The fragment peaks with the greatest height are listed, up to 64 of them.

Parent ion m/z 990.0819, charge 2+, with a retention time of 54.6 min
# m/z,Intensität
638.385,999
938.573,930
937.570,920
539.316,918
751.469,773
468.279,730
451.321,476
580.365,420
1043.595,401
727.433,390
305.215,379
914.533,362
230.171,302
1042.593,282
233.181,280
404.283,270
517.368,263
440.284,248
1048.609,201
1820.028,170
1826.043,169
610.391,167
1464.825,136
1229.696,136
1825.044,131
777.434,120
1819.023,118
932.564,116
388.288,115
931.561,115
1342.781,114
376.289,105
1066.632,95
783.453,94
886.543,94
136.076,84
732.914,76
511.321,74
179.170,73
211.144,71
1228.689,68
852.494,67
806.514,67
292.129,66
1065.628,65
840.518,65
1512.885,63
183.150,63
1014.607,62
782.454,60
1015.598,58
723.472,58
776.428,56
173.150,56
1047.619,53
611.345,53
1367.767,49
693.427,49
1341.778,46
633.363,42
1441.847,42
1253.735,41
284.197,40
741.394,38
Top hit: unidentified
Neutral mass: 1978.149 Da

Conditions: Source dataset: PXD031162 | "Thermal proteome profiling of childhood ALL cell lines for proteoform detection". Taxon: Homo sapiens. Sample conditions: material: cells; health: childhood B cell precursor acute lymphoblastic leukemia; extract: soluble protein after heat treatment; fraction: 56. Enzyme: trypsin. Fragmentation by HCD; spectra measured on Q Exactive HF.